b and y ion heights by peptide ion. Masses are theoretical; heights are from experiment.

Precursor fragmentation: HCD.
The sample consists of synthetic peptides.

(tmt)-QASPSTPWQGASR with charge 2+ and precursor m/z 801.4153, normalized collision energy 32
175.119	1.2% = y1;
262.151	0.2% = y2;
333.188	0.1% = y3;
358.229	4.1% = b1;
390.210	0.6% = y4;
429.266	2.8% = b2;
495.244	0.1% = y9 2+;
516.298	4.3% = b3;
518.268	0.3% = y5;
613.351	0.1% = b4;
700.383	0.7% = b5;
704.347	0.1% = y6;
801.400	100.0% = y7;
902.448	0.3% = y8;
989.480	0.3% = y9;
1084.562	0.6% = b8;
1086.533	4.4% = y10;
1173.565	2.5% = y11;
1212.621	0.4% = b9;
1244.602	3.4% = y12;
1269.642	0.2% = b10;
1340.680	0.2% = b11;
1427.712	0.4% = b12

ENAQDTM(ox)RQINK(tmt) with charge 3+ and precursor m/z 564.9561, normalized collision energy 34
244.093	22.0% = b2;
245.663	1.0% = y2 2+;
302.205	2.0% = y3 2+;
315.130	11.0% = b3;
376.276	17.0% = y1;
444.285	19.0% = y5 2+;
481.703	3.0% = b8 2+;
490.319	70.0% = y2;
517.803	17.0% = y6 2+;
545.733	1.0% = b9 2+;
568.326	43.0% = y7 2+;
603.403	16.0% = y3;
625.840	100.0% = y8 2+;
689.869	49.0% = y9 2+;
725.388	45.0% = y10 2+;
731.461	2.0% = y4;
782.409	3.0% = y11 2+

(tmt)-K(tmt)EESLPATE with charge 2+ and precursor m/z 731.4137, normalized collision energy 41
148.060	16.0% = y1;
249.108	33.0% = y2;
320.145	3.0% = y3;
417.198	14.0% = y4;
466.776	100.0% = b4 2+;
523.318	49.0% = b5 2+;
571.845	20.0% = b6 2+;
587.428	17.0% = b1;
607.363	19.0% = b7 2+;
657.887	2.0% = b8 2+;
716.471	15.0% = b2;
845.513	40.0% = b3;
932.545	62.0% = b4;
1045.629	25.0% = b5;
1142.682	2.0% = b6;
1213.719	2.0% = b7

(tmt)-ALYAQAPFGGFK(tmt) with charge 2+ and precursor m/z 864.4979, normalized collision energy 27
301.207	24.0% = b1;
376.276	16.0% = y1;
414.291	37.0% = b2;
441.258	1.0% = y6 2+;
523.344	5.0% = y2;
577.355	35.0% = b3;
580.366	7.0% = y3;
637.387	11.0% = y4;
648.392	29.0% = b4;
714.398	1.0% = y11 2+;
776.450	39.0% = b5;
784.456	4.0% = y5;
847.488	82.0% = b6;
881.508	100.0% = y6;
944.540	1.0% = b7;
952.545	29.0% = y7;
1080.604	12.0% = y8;
1091.609	3.0% = b8;
1148.630	3.0% = b9;
1151.641	17.0% = y9;
1205.652	2.0% = b10;
1314.704	13.0% = y10;
1352.720	4.0% = b11;
1427.788	7.0% = y11

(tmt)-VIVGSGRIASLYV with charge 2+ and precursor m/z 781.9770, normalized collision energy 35
118.086	2.0% = y1;
281.150	21.0% = y2;
329.239	100.0% = b1;
442.323	58.0% = b2;
449.787	22.0% = b7 2+;
506.329	4.0% = b8 2+;
541.391	28.0% = b3;
541.848	8.0% = b9 2+;
585.364	18.0% = b10 2+;
641.906	26.0% = b11 2+;
685.445	5.0% = b5;
723.438	34.0% = b12 2+;
742.466	4.0% = b6;
878.509	3.0% = y8;
965.541	4.0% = y9;
1022.563	32.0% = y10;
1121.631	35.0% = y11;
1169.720	2.0% = b10;
1234.715	52.0% = y12;
1282.804	4.0% = b11

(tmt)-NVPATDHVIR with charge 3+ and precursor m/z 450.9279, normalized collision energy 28
175.119	16.0% = y1;
262.669	68.0% = y4 2+;
288.203	22.0% = y2;
320.182	19.0% = y5 2+;
344.213	23.0% = b1;
370.706	22.0% = y6 2+;
387.271	39.0% = y3;
406.225	1.0% = y7 2+;
443.282	100.0% = b2;
454.751	15.0% = y8 2+;
482.756	18.0% = b7 2+;
524.330	28.0% = y4;
532.290	4.0% = b8 2+;
540.334	1.0% = b3;
588.832	2.0% = b9 2+;
611.371	19.0% = b4;
639.357	15.0% = y5;
712.419	3.0% = b5;
740.405	14.0% = y6;
811.442	7.0% = y7;
827.446	15.0% = b6;
908.495	4.0% = y8

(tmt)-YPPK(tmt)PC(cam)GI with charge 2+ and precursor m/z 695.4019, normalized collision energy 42
349.154	14.0% = y3;
393.234	100.0% = b1;
446.207	38.0% = y4;
450.762	3.0% = y6 2+;
472.802	16.0% = b4 2+;
490.286	14.0% = b2;
499.289	25.0% = y7 2+;
521.328	1.0% = b5 2+;
587.339	2.0% = b3;
601.344	2.0% = b6 2+;
629.855	2.0% = b7 2+;
803.465	24.0% = y5;
900.517	37.0% = y6;
997.570	71.0% = y7

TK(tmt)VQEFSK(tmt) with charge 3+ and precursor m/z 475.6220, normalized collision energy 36
232.158	2.0% = y2 2+;
279.694	1.0% = b3 2+;
305.692	2.0% = y3 2+;
343.724	1.0% = b4 2+;
376.276	34.0% = y1;
408.245	2.0% = b5 2+;
459.313	100.0% = b2;
463.308	73.0% = y2;
558.381	33.0% = b3;
610.376	52.0% = y3;
686.440	7.0% = b4;
739.419	36.0% = y4;
815.482	5.0% = b5;
867.477	5.0% = y5

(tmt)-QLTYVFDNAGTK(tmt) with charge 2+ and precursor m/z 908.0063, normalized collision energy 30
358.229	90.0% = b1;
376.276	33.0% = y1;
471.313	56.0% = b2;
477.323	19.0% = y2;
534.345	34.0% = y3;
572.361	53.0% = b3;
605.382	23.0% = y4;
719.425	100.0% = y5;
735.424	51.0% = b4;
834.492	79.0% = b5;
981.520	67.0% = y7;
1080.589	33.0% = y8;
1096.588	54.0% = b7;
1243.652	24.0% = y9;
1344.700	20.0% = y10;
1457.784	20.0% = y11

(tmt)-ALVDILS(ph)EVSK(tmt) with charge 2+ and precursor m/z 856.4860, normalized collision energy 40
301.207	53.0% = b1;
376.276	42.0% = y1;
414.291	46.0% = b2;
463.308	31.0% = y2;
513.360	30.0% = b3;
562.376	16.0% = y3;
628.387	100.0% = b4;
691.419	11.0% = y4;
741.471	18.0% = b5